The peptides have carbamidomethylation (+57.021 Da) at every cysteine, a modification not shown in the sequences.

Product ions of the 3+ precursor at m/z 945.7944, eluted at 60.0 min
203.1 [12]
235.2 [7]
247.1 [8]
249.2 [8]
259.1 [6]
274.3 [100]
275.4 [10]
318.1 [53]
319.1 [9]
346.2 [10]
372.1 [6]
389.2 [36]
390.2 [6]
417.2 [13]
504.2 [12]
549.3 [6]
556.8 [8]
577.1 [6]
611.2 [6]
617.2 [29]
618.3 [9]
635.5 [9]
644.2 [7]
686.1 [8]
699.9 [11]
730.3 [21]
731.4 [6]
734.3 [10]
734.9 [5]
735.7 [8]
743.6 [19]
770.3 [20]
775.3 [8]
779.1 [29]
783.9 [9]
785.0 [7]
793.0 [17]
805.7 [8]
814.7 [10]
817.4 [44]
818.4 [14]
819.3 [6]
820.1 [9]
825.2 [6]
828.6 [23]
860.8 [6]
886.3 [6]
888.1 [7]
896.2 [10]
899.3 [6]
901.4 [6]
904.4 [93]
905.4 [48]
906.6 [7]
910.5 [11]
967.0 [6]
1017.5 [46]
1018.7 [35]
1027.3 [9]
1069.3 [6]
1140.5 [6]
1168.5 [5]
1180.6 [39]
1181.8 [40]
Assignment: AMDVCANHKIEESVAYLSSIIDDVR
P(correct): 99%
Competing matches: none
Molecular formula: C120H195N33O42S2; Precursor mass error: +1.2 ppm; Explained intensity: 67%; Taxon: Bacillus subtilis; Order not shown by the fragments: A1-M2, A6-H8, V24-R25
Ions assigned: 274.3 is y2, 904.4 is y8, 318.1 is b3, 905.4 is y8 isotope, 1017.5 is y9, 817.4 is y7, 1180.6 is y10, 389.2 is y3, 617.2 is y5, 828.6 is b15 2+, 730.3 is y6, 743.6 is b13 2+, 793.0 is b14 2+, 818.4 is y7 isotope, 417.2 is b4, 504.2 is y4, 203.1 is b2, 699.9 is b12 2+, 734.3 is b13-H2O 2+ or a7, 618.3 is y5 isotope, 1027.3 is b9, 635.5 is b11 2+, 783.9 is y14 2+ or b14-H2O 2+, 731.4 is y6 isotope, 899.3 is b8, 1140.5 is b10, 372.1 is y3-NH3, 390.2 is y3 isotope, 577.1 is b5

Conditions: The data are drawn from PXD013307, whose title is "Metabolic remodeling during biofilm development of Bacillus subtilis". Taxonomy: Bacillus subtilis subsp. subtilis NCIB 3610 = ATCC 6051 = DSM 10. Experimental condition: strain: NCIB 3610; material: pellicle biofilm cells; time: 28 h. The protease here was trypsin. Precursors were fragmented using HCD. Fragments were measured at unit resolution, so match them within 0.5 m/z.